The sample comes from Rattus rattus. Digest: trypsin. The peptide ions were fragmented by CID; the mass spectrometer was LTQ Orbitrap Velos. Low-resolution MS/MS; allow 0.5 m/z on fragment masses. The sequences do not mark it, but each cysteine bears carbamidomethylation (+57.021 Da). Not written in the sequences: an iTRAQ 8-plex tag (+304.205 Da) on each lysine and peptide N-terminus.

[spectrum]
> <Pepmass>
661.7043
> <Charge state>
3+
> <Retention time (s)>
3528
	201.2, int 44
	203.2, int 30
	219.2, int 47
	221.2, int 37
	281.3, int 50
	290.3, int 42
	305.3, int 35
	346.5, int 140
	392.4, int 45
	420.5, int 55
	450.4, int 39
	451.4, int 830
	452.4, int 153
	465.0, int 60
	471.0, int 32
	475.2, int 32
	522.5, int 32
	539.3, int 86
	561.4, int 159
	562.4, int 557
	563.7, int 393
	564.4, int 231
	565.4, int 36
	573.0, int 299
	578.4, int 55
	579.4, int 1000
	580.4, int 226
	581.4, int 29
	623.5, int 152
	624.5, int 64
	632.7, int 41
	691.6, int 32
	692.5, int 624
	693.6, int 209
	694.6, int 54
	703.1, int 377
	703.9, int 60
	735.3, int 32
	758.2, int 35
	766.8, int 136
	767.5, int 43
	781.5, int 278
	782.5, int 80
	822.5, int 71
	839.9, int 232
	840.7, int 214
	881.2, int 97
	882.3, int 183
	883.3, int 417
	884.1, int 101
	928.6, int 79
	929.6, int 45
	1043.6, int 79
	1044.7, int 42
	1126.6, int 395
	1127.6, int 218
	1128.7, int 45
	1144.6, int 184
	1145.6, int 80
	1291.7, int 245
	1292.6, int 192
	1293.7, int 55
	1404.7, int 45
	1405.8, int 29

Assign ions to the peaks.
451.4,y(1) +K
579.4,y(2) +Q
290.3,y(2)^2+
692.5,y(3) +I
420.5,y(4)^2+ +F
471.0,y(5)^2+ +T
392.4,b(1) +S
539.3,b(2) +F
781.5,b(4) +IE
928.6,b(5) +F
465.0,b(5)^2+
1043.6,b(6) +D
522.5,b(6)^2+
1144.6,b(7) +T
573.0,b(7)^2+
1291.7,b(8) +F
1404.7,b(9) +I
703.1,b(9)^2+
766.8,b(10)^2+ +Q
561.4,y(2)-H2O
562.4,y(2)-NH3
822.5,y(4)-NH3
1126.6,b(7)-H2O
563.7,b(7)-H2O^2+
758.2,b(10)-H2O^2+
452.4,y(1) iso1
580.4,y(2) iso1
693.6,y(3) iso1
782.5,b(4) iso1
929.6,b(5) iso1
1044.7,b(6) iso1
1127.6,b(7)-H2O iso1
1145.6,b(7) iso1
1292.6,b(8) iso1
1405.8,b(9) iso1

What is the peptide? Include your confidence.
SFIEFDTFIQK (confidence 0.99)

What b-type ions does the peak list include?
b1, b2, b4, b5, b6, b7, b8, b9 and b10.

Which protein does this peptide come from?
Vesicle-trafficking protein SEC22b (Sec22b, Q4KM74, Rattus norvegicus), residues 111 to 121.